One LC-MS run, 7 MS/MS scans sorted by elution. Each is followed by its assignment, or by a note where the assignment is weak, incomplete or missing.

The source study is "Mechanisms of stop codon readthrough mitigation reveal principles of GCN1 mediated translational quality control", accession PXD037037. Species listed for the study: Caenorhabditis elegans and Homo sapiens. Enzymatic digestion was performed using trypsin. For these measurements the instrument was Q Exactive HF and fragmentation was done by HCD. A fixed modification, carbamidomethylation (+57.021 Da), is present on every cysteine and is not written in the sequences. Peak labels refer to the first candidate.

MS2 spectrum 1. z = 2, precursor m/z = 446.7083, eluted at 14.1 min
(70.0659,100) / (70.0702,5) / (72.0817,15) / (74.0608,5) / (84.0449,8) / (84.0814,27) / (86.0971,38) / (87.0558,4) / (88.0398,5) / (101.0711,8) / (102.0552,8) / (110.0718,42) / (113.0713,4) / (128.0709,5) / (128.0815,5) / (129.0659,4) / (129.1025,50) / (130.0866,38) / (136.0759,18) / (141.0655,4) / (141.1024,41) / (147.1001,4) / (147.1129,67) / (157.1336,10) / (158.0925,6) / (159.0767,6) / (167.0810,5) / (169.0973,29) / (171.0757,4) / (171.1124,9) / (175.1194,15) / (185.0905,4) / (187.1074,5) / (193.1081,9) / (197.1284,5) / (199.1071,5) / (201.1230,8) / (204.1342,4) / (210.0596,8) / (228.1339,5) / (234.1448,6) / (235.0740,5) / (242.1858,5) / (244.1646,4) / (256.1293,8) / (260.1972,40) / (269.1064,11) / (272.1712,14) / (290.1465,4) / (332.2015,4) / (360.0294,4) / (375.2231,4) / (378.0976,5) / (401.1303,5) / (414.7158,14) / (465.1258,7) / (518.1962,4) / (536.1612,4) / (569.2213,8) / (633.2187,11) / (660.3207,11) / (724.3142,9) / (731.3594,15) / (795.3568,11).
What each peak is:
mz,ion
147.11,y1
260.20,y2
375.22,y3
724.31,y6
795.36,y7
169.10,b2
256.13,b3
518.20,b5
633.22,b6
129.10,y1-H2O
130.09,y1-NH3
242.19,y2-H2O
660.32,y6-CH4SO
731.36,y7-CH4SO
569.22,b6-CH4SO
141.10,a2
228.13,a3
141.07,internal AS-H2O
159.08,internal AS
235.07,internal SM[Oxidation]
378.10,internal M[Oxidation]DD
465.13,internal SM[Oxidation]DD
70.07,immonium P
84.08,immonium K-NH3
86.10,immonium L/I
88.04,immonium D
Potential peptides:
- PASM[Oxidation]DDIK: 99%
Bonds covered: 6 of 7
Residues whose order the peaks leave open: M4-D5

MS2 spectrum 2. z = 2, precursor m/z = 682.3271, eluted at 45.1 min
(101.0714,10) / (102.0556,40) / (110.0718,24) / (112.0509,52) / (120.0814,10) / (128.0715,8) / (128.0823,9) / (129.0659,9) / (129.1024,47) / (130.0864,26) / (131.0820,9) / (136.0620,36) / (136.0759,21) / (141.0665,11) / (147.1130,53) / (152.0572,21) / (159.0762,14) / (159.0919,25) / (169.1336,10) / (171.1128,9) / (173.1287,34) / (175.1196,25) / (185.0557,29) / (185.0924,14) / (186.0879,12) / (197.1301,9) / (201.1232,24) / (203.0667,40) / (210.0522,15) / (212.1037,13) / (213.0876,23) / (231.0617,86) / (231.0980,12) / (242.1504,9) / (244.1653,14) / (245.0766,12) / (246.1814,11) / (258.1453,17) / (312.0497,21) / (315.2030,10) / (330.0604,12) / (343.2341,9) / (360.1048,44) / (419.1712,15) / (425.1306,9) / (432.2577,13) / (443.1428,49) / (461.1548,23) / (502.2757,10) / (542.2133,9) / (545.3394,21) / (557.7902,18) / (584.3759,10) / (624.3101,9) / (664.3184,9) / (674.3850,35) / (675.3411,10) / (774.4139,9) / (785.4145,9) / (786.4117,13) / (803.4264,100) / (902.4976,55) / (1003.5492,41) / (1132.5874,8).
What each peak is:
mz,ion
147.11,y1
432.26,y3
545.34,y4
674.39,y5
803.43,y6
902.50,y7
1003.55,y8
502.28,y8^2
1132.59,y9
624.31,y10^2
231.06,b2
360.10,b3
461.15,b4
129.10,y1-H2O
130.09,y1-NH3
258.15,y2-H2O
785.41,y6-H2O
557.79,y9-H2O^2
443.14,b4-H2O
542.21,b5-H2O
203.07,a2
173.13,internal TV-CO
201.12,internal TV
213.09,internal ET-H2O
231.10,internal ET
245.08,internal DE
102.06,immonium E
786.41,y6-H2O 13C
Potential peptides:
- DDETVEELREK isolated at M+1: 99%
Bonds covered: 9 of 10
Residues whose order the peaks leave open: R9-E10

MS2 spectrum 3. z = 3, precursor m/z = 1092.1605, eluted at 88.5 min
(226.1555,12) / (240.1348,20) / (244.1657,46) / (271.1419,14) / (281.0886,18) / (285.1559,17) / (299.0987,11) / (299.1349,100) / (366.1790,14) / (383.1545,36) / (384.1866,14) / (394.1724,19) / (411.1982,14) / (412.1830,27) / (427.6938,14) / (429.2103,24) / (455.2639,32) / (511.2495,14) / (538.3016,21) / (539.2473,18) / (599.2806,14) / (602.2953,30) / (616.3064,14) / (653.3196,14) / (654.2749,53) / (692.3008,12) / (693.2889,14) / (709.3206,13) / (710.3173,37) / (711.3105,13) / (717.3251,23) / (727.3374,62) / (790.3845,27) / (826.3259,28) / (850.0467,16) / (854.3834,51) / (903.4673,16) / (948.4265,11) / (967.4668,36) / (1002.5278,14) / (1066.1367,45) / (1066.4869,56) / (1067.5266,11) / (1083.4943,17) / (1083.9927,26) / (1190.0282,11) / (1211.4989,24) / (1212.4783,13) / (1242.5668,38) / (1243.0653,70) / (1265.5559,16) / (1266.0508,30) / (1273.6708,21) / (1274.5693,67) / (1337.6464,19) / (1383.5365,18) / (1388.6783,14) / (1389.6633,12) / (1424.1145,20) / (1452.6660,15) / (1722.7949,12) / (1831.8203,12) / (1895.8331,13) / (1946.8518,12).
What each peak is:
mz,ion
244.17,y2
455.26,y4
602.30,y5
717.33,y6
854.38,y7
427.69,y7^2
967.47,y8
1337.65,y12
1452.67,y13
1722.79,y16
1083.49,y21^2
1274.57,y25^2
429.21,b5
599.28,b7
727.34,b8
226.16,y2-H2O
538.30,y5-CH4SO
790.38,y7-CH4SO
903.47,y8-CH4SO
1388.68,y13-CH4SO
1242.57,y25-CH4SO^2
1266.05,y25-NH3^2
240.13,b3-H2O
411.20,b5-H2O
412.18,b5-NH3
709.32,b8-H2O
710.32,b8-NH3
271.14,internal NGV
285.16,internal LGN
299.13,internal P[Oxidation]GQ
366.18,internal IHD
383.15,internal P[Oxidation]GPD
539.25,internal P[Oxidation]GPDGV
1083.99,y21^2 13C
1243.07,y25-CH4SO^2 13C
Potential peptides:
- GSLGNP[Oxidation]GQP[Oxidation]GPDGVDGDNGVDGDVVIHDM[Oxidation]PNPK: 35%

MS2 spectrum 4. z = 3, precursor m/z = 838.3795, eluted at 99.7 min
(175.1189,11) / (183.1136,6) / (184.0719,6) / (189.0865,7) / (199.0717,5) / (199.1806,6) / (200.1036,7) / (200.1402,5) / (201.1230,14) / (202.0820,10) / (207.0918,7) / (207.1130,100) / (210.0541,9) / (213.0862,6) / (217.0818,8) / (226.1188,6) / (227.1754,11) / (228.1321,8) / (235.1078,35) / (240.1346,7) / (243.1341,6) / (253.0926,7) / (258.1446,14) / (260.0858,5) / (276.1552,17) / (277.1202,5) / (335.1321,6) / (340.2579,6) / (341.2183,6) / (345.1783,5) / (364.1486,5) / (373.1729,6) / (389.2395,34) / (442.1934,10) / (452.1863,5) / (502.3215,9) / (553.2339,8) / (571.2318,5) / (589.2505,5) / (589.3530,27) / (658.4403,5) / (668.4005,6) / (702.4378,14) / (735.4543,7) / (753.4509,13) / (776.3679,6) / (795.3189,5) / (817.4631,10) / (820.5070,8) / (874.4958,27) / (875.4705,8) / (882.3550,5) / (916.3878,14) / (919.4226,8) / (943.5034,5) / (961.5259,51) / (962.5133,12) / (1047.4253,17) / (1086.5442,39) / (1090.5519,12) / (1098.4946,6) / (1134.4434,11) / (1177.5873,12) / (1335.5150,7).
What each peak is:
mz,ion
276.16,y2
389.24,y3
502.32,y4
589.35,y5
702.44,y6
817.46,y7
874.50,y8
961.53,y9
1090.55,y10
1177.59,y11
235.11,b2
364.15,b3
916.39,b8
1047.43,b9
1134.44,b10
1335.52,b12
258.14,y2-H2O
943.50,y9-H2O
207.11,a2
183.11,internal IS-H2O
184.07,internal SN-H2O
189.09,internal SE-CO
199.07,internal SE-H2O
199.18,internal IL-CO
200.10,internal AQ
201.12,internal IS
202.08,internal SN
217.08,internal SE
227.18,internal IL
243.13,internal LE
253.09,internal HD
260.09,internal SGD
373.17,internal SGDI
452.19,internal AQHD
Potential peptides:
- SFETAQHDMSSNSESGDISILEK isolated at M+1: 99%
Bonds covered: 15 of 22
Residues whose order the peaks leave open: S1-F2, T4-D8, S11-N12, E22-K23

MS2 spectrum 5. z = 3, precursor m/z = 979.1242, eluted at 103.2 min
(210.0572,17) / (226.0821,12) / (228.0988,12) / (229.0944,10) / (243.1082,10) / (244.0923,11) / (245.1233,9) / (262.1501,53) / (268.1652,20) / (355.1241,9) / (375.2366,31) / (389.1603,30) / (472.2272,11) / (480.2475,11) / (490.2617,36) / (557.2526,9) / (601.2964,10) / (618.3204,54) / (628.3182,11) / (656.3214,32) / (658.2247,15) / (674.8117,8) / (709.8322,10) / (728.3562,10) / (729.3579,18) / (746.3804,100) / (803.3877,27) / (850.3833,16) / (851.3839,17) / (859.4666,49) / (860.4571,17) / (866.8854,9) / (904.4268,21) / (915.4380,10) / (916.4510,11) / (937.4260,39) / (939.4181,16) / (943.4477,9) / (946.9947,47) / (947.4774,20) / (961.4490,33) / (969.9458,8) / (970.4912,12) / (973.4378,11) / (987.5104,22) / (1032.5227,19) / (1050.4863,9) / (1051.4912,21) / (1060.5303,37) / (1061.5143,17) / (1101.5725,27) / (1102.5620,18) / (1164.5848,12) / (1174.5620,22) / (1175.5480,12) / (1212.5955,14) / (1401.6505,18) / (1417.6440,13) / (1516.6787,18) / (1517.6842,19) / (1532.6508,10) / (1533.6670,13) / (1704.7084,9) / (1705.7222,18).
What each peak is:
mz,ion
262.15,y2
375.24,y3
490.26,y4
618.32,y5
746.38,y6
859.47,y7
987.51,y8
1101.57,y9
1401.65,y12
1516.68,y13
1174.56,b11
1417.64,b13
1532.65,b14
1704.71,b16
245.12,y2-NH3
601.30,y5-NH3
728.36,y6-H2O
729.36,y6-NH3
970.49,y8-NH3
1212.60,y10-NH3
943.45,b9-NH3
472.23,b9-NH3^2
226.08,internal NE-H2O
243.11,internal QN
244.09,internal NE
268.17,internal PAV
1517.68,y13 13C
1533.67,b14 13C
1705.72,b16 13C
Potential peptides:
- CARPAVFTGVN[Deamidated]NEDGDQNQIQQDISR isolated at M+2: 85%
Bonds covered: 12 of 25
Residues whose order the peaks leave open: C1-N11, N12-E13, G15-D16, S25-R26

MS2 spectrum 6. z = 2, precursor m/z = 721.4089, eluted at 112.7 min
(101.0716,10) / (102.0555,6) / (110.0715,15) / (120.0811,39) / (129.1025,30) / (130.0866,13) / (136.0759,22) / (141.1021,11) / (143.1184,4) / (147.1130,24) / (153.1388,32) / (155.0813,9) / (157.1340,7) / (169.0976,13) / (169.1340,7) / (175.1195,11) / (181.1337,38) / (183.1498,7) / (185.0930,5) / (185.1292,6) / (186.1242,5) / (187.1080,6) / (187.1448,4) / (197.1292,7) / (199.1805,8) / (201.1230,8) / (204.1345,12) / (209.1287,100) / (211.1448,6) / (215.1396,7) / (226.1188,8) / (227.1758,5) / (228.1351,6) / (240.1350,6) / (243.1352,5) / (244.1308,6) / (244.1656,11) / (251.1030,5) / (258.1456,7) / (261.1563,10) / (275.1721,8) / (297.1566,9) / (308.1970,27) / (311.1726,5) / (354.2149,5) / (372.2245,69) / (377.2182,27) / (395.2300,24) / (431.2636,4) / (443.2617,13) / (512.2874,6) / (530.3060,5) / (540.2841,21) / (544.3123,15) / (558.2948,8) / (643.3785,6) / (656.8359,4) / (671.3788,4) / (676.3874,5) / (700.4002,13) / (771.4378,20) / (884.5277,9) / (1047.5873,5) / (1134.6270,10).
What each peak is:
mz,ion
175.12,y1
530.31,y4
643.38,y5
700.40,y6
771.44,y7
512.29,y4-H2O
211.14,b2-NH3
Potential peptides:
- KVEVDVAGLNQLR isolated at M+1: 70%

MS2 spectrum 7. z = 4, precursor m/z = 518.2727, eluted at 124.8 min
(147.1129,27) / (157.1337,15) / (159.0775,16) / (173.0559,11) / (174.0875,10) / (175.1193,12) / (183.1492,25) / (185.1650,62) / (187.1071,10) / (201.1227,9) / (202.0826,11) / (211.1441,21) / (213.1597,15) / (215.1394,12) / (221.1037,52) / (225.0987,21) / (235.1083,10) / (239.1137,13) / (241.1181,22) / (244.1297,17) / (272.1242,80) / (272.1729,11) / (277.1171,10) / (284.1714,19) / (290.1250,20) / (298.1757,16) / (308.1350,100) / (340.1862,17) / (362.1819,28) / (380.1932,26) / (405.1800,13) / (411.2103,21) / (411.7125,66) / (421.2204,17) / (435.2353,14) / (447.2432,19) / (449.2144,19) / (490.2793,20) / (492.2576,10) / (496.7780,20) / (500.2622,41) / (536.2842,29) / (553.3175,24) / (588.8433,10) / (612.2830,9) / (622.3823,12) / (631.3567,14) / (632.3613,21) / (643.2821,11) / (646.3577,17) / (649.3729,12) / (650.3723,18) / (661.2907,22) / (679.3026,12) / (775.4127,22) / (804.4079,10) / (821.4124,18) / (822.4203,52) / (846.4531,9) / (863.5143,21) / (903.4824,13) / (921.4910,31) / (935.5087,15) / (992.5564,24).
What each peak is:
mz,ion
147.11,y1
863.51,y7
992.56,y8
496.78,y8^2
553.32,y9^2
588.84,y10^2
646.36,y11^2
380.19,b3
679.30,b6
362.18,b3-H2O
661.29,b6-H2O
215.14,a2
Potential peptides:
- ELHPDSVDAIESFRVNLK isolated at M+1: 90%
Bonds covered: 8 of 17
Residues whose order the peaks leave open: E1-H3, P4-S6, S12-L17